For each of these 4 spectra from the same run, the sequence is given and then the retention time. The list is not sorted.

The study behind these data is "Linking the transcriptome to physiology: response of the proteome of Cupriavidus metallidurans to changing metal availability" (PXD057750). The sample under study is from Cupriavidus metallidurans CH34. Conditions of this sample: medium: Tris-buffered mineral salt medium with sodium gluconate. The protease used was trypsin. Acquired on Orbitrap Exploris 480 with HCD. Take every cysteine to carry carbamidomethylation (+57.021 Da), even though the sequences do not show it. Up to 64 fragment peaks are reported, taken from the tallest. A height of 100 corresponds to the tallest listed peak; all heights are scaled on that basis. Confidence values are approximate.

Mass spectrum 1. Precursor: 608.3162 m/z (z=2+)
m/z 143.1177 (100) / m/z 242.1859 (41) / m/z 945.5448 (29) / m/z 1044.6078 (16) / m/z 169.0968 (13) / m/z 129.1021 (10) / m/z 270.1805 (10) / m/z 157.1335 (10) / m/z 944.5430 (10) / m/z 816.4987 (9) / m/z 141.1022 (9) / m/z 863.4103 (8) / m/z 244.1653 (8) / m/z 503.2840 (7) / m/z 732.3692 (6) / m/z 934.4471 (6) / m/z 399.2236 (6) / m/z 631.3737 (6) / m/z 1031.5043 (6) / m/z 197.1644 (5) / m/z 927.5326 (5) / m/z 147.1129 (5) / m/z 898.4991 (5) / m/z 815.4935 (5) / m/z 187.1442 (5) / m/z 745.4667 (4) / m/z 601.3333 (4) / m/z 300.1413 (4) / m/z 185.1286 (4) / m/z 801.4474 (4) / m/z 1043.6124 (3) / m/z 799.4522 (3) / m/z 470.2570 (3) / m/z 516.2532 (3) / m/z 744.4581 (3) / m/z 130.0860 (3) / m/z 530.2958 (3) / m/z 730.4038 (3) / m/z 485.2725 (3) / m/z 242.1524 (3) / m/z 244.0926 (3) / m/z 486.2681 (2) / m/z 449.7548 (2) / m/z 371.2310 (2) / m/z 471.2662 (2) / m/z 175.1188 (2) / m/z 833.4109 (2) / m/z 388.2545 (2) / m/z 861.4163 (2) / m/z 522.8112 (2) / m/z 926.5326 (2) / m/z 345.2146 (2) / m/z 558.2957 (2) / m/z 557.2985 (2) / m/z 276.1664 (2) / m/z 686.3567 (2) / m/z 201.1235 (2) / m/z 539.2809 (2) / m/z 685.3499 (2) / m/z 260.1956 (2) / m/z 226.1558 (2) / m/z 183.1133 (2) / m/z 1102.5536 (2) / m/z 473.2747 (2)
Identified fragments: 147.1129 -> y1 +K; 244.1653 -> y2 +P; 345.2146 -> y3 +T; 473.2747 -> y4 +Q; 530.2958 -> y5 +G; 601.3333 -> y6 +A; 732.3692 -> y7 +M; 863.4103 -> y8 +M; 934.4471 -> y9 +A; 1031.5043 -> y10 +P; 516.2532 -> y10²⁺; 185.1286 -> b2 +AL; 129.1021 -> y1-H2O; 130.0860 -> y1-NH3; 226.1558 -> y2-H2O; 157.1335 -> a2
Candidate: ALPAMMAGQTPK [confident]
tR = 58.6 min

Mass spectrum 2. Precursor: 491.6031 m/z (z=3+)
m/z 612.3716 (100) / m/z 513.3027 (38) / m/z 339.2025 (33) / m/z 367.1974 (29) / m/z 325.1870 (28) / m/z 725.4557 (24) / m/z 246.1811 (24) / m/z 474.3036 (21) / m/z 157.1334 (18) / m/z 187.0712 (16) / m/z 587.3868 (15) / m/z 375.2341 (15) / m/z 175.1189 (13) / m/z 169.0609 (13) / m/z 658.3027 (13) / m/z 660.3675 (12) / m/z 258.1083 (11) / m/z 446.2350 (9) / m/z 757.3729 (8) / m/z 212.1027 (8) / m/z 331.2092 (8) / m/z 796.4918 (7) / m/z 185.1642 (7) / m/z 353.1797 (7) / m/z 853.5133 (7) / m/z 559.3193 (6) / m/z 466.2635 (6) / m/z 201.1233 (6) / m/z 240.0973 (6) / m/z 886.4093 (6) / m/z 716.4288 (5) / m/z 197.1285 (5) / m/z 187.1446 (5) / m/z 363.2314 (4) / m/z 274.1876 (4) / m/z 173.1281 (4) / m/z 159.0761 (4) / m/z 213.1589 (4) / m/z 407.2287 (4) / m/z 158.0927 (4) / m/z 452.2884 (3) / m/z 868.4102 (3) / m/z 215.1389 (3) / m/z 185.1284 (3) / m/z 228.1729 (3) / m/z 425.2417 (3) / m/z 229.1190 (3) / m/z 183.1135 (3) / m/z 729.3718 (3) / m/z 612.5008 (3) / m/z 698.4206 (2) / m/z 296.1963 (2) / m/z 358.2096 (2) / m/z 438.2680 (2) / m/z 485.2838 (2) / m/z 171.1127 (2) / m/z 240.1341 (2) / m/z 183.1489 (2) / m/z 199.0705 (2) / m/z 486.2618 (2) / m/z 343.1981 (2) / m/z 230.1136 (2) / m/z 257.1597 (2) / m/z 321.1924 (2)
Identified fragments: 175.1189 -> y1 +R; 274.1876 -> y2 +V; 375.2341 -> y3 +T; 474.3036 -> y4 +V; 587.3868 -> y5 +I; 716.4288 -> y6 +E; 658.3027 -> b6; 757.3729 -> b7 +V; 886.4093 -> b8 +E; 158.0927 -> y1-NH3; 257.1597 -> y2-NH3; 358.2096 -> y3-NH3; 698.4206 -> y6-H2O; 868.4102 -> b8-H2O
Candidate: KLEDGDVEIVTVR [confident]
tR = 60.6 min

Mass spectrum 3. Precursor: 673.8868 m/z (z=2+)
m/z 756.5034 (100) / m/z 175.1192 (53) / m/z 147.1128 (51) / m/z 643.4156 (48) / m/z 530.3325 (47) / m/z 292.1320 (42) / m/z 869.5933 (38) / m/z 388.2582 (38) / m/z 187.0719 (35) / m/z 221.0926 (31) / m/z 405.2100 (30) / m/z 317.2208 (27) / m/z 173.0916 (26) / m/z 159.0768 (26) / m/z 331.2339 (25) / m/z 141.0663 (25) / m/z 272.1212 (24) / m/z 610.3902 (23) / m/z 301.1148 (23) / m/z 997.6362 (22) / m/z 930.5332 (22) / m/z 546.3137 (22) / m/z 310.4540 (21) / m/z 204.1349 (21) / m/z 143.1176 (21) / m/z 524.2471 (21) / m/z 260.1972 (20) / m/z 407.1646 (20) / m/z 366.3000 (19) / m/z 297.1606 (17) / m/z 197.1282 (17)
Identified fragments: 147.1128 -> y1 +K; 260.1972 -> y2 +L; 317.2208 -> y3 +G; 388.2582 -> y4 +A; 530.3325 -> y6 +AA; 643.4156 -> y7 +L; 756.5034 -> y8 +I; 869.5933 -> y9 +I; 997.6362 -> y11 +GA; 187.0719 -> b2 +GE; 159.0768 -> a2; 221.0926 -> int(YG); 292.1320 -> int(YGA)
Candidate: GEYGAIILAAAGLK [confident]
tR = 120.7 min

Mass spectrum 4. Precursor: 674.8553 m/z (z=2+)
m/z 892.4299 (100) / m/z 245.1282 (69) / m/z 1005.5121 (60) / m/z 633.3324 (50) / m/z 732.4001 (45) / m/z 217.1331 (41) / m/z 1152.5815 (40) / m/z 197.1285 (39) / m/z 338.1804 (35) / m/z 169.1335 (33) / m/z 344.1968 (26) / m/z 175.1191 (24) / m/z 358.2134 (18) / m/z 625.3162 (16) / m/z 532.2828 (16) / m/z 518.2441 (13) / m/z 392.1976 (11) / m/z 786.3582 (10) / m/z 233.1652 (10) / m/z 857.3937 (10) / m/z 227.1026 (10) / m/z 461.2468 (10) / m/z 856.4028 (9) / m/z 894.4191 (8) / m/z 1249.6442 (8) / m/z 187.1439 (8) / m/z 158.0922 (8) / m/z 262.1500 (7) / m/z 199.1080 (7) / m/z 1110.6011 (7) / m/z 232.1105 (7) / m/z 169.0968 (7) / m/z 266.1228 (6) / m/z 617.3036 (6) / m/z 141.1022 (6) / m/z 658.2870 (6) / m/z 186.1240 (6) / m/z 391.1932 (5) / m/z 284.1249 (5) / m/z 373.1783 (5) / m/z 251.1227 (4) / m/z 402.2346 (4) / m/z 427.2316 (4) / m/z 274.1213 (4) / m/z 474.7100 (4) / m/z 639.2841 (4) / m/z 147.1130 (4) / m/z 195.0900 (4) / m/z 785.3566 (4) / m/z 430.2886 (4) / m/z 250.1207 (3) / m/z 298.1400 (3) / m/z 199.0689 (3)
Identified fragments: 175.1191 -> y1 +R; 461.2468 -> y5; 532.2828 -> y6 +A; 633.3324 -> y7 +T; 732.4001 -> y8 +V; 892.4299 -> y9 +C; 1005.5121 -> y10 +I; 1152.5815 -> y11 +F; 1249.6442 -> y12 +P; 625.3162 -> y12²⁺; 197.1285 -> b2 +VP; 344.1968 -> b3 +F; 158.0922 -> y1-NH3; 169.1335 -> a2; 217.1331 -> int(PF-CO); 245.1282 -> int(PF); 274.1213 -> int(IC); 358.2134 -> int(PFI); 518.2441 -> int(PFIC)
Candidate: VPFICVTATGGAR [confident]
tR = 79.4 min